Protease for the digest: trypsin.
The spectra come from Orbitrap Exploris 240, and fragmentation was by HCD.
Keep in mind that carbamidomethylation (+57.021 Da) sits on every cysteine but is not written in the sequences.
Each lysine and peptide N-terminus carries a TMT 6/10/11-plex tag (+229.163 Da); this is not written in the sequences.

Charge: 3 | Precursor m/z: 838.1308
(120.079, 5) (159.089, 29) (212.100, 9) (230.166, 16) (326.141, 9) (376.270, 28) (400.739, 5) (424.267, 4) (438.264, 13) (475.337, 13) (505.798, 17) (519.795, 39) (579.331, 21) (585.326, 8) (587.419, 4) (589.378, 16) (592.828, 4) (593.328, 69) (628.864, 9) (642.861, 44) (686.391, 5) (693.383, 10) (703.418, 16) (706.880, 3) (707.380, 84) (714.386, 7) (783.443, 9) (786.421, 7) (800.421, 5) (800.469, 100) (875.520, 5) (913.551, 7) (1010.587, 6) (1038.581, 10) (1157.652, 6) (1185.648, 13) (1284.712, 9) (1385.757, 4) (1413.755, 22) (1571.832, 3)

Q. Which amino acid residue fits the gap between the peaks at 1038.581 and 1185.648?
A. The distance between the peaks is 147.067, which fits the residue mass of phenylalanine (F), 147.068.

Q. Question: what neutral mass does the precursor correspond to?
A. Result 2511.371 Da; calc: (m/z − 1.00728) × 3.

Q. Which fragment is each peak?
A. 800.47 y5, 707.38 b8++, 593.33 b6++, 642.86 b7++, 519.80 b5++, 159.09 imm W, 376.27 y1, 1413.76 b8, 230.17 tag ion, 703.42 y4, 589.38 y3, 438.26 b4++, 1185.65 b6, 475.34 y2, 1038.58 b5, 326.14 int. PNN, 1284.71 b7, 783.44 y5-NH3, 212.10 int. PN, 913.55 y6, 1157.65 a6, 1010.59 a5, 400.74 y5++, 875.52 b4, 800.42 b9++, 120.08 imm F, 686.39 y4-NH3, 587.42 b1, 1385.76 a8

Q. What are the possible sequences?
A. KNSSYFVEWIPNNVK
Match confidence: very strong

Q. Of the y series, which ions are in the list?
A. y1, y2, y3, y4, y5 and y6.

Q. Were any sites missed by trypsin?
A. 1, namely after K1.

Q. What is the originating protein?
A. Tubulin beta-3 chain (Tubb3, Q9ERD7), residues 336 to 350; the same sequence is also encoded elsewhere (other genes: 6).

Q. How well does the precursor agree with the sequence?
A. The error is -15.5 ppm, given a calculated m/z of 838.1438.